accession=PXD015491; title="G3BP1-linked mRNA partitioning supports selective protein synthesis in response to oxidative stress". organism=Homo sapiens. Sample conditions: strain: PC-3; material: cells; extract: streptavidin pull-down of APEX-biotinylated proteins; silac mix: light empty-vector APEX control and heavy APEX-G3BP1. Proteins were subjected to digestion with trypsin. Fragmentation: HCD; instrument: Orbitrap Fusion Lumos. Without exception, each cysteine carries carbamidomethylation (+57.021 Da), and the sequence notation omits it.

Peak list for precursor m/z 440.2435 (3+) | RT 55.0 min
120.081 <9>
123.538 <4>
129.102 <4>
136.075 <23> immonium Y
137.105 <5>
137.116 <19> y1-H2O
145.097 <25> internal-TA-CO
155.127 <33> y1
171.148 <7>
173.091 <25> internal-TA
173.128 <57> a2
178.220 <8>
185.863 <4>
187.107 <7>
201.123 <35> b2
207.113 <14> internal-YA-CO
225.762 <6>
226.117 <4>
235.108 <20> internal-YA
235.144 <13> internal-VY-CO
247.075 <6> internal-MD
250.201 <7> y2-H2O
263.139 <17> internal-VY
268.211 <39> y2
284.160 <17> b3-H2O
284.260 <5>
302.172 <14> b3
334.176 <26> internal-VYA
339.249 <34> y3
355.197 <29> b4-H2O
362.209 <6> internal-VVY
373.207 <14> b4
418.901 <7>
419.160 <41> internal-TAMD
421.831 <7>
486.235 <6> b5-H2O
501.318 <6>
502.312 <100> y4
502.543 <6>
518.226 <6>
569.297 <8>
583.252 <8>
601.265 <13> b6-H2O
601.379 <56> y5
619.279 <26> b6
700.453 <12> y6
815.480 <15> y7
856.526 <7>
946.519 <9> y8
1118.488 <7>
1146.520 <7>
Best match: TVTAMDVVYALK(+8)
ID confidence: secure
Other possibilities: -
Mods: a heavy SILAC label on K12
Chemical formula: C53[13C]6H99N11[15N]2O18S
Calculated mass: 1317.7094 Da
Error: -0.5 ppm
Explained intensity: 85%
Backbone bonds with an ion: 10 of 11
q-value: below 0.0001
Protein's organism: Homo sapiens